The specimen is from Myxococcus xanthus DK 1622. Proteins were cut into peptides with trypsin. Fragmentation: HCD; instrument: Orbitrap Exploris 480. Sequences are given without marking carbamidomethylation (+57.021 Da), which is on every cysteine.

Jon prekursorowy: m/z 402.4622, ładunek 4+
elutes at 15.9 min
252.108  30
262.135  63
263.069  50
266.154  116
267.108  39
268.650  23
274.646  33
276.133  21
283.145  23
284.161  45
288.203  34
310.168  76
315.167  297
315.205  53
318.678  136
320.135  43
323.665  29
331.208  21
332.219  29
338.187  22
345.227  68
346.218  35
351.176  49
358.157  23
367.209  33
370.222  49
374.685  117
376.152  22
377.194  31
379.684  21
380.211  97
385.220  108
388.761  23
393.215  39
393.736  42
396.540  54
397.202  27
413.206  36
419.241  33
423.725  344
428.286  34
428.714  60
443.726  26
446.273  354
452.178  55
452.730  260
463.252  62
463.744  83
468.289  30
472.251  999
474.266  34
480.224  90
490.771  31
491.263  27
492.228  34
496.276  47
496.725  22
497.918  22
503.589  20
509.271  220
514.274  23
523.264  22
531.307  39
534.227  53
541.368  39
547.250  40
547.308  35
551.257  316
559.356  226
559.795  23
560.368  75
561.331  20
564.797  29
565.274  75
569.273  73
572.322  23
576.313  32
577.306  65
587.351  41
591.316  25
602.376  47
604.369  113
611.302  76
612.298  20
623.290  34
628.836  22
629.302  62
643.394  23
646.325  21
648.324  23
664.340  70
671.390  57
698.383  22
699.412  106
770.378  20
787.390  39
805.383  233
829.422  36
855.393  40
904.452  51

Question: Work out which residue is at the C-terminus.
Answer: It is arginine (R).

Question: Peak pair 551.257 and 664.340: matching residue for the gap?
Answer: The separation is 113.083, consistent with leucine or isoleucine (L/I) at residue mass 113.084.

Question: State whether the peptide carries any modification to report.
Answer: None.

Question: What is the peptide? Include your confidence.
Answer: VNHEALPSLDEARR
Probability correct: 0.99

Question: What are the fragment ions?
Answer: y(4) = 531.307; y(4)²⁺ = 266.154; y(5) +D = 646.325; y(5)²⁺ = 323.665; y(6)²⁺ +L = 380.211; y(7)²⁺ +S = 423.725; y(8)²⁺ +P = 472.251; y(8)³⁺ = 315.167; y(11)²⁺ +EAL = 628.836; b(3) +VNH = 351.176; b(4) +E = 480.224; b(5) +A = 551.257; b(5)²⁺ = 276.133; b(6) +L = 664.340; y(4)-NH3 = 514.274; y(5)-NH3 = 629.302; y(7)-NH3 = 829.422; y(8)-H2O²⁺ = 463.252; y(8)-NH3²⁺ = 463.744; b(5)-NH3 = 534.227; a(5) = 523.264; internal PSLD = 413.206
Likely interfering peptide: STLVGHDTFTK [z=3] - y(4) = 496.276; y(5) = 611.302; y(7) = 805.383; y(8) = 904.452